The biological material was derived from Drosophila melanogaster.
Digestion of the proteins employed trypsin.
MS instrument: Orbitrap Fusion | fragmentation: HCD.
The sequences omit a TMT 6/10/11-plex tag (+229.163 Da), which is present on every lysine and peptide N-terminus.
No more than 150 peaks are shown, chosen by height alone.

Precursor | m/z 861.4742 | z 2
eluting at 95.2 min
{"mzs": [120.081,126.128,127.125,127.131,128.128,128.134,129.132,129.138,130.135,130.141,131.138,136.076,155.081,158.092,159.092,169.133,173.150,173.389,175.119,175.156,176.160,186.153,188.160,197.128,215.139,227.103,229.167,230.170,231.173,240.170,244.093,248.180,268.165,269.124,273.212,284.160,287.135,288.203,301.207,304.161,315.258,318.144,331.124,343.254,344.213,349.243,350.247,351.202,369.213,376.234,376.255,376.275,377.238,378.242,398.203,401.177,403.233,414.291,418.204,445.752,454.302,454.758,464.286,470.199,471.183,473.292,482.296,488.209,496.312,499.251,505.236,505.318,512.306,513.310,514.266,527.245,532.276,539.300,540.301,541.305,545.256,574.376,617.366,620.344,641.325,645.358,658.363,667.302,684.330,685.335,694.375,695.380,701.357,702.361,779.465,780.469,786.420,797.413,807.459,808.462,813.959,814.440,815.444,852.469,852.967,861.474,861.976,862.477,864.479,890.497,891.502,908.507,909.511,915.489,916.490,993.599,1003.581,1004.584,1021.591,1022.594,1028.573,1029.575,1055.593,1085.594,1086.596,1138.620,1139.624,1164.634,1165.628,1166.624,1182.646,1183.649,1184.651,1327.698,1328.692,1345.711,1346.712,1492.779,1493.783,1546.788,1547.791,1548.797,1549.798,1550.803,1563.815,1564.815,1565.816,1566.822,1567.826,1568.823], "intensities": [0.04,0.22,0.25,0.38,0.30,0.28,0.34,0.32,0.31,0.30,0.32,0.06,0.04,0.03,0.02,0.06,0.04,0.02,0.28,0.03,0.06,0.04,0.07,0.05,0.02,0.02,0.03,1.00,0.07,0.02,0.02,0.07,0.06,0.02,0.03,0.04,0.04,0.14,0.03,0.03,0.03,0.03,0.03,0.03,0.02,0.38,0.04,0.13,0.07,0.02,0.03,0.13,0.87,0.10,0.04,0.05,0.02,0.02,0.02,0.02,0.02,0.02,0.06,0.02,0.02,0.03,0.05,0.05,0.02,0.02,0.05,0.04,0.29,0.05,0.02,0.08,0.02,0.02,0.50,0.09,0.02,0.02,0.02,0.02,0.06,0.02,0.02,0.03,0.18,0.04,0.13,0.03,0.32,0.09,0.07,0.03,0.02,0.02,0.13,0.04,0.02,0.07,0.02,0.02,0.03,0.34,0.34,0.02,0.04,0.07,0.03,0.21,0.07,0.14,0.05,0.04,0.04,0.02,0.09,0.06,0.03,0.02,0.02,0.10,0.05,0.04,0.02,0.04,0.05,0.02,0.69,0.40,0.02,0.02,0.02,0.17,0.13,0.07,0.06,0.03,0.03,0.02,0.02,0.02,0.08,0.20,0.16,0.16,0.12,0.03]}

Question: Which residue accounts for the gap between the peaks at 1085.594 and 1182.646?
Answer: The spacing of 97.052 matches proline (P), whose residue mass is 97.053.

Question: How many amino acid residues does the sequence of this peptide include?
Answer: Residue count: 13.

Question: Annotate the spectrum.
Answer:
y1+	175.119
y2+	304.161
y3+	418.204
y4+	505.236
y6+	701.357
y7+	814.440
y8+	915.489
y9+	1028.573
y10+	1085.594
y11+	1182.646
y12+	1345.711
b1+	377.238
b2+	540.301
b4+	694.375
b5+	807.459
b6+	908.507
b7+	1021.591
y1-NH3+	158.092
y2-NH3+	287.135
y3-NH3+	401.177
y4-NH3+	488.209
y6-NH3+	684.330
y7-NH3+	797.413
y11-H2O+	1164.634
y11-NH3+	1165.628
y12-H2O+	1327.698
y12-NH3+	1328.692
b6-H2O+	890.497
b7-H2O+	1003.581
a1+	349.243
a2+	512.306
a5+	779.465
a7+	993.599
prec-H2O++	852.469
prec-NH3++	852.967
prec++	861.474
int. PG	155.081
int. PV-CO	169.133
int. PV	197.128
int. IT	215.139
int. NE	244.093
int. PGI	268.165
int. PVS	284.160
int. YPG	318.144
int. SNE	331.124
int. PGIT	369.213
int. PVSN	398.203
int. PGITI	482.296
int. PVSNE	527.245
F immonium	120.081
Y immonium	136.076
tag ion	230.170
reporter ion	126.128
reporter ion	127.125
reporter ion	127.131
reporter ion	128.128
reporter ion	128.134
reporter ion	129.132
reporter ion	129.138
reporter ion	130.135
reporter ion	130.141
reporter ion	131.138
tag ion M+1	231.173
a1+ M+1	350.247
b1+ M+1	378.242
a2+ M+1	513.310
b2+ M+1	541.305
y6-NH3+ M+1	685.335
b4+ M+1	695.380
y6+ M+1	702.361
a5+ M+1	780.469
b5+ M+1	808.462
y7+ M+1	815.444
prec++ M+1	861.976
prec++ M+2	862.477
b6-H2O+ M+1	891.502
b6+ M+1	909.511
y8+ M+1	916.490
b7-H2O+ M+1	1004.584
b7+ M+1	1022.594
y9+ M+1	1029.575
y10+ M+1	1086.596
y11-NH3+ M+1	1166.624
y11+ M+1	1183.649
y11+ M+2	1184.651
y12+ M+1	1346.712

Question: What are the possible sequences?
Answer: FYPGITIPVSNER
Assignment confidence: secure
Runners-up: nothing close

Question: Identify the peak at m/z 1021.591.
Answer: At m/z 1021.591 the ion is b7+, which denotes the first 7 residues (FYPGITI), charge 1+.

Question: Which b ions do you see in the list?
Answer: b1, b2, b4, b5, b6 and b7.

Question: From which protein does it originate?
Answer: Serine/threonine-protein kinase CG17528 (CG17528, Q7PLI7), residues 169 to 181.

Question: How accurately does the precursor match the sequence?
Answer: The computed m/z is 861.4748; the error is therefore -0.7 ppm.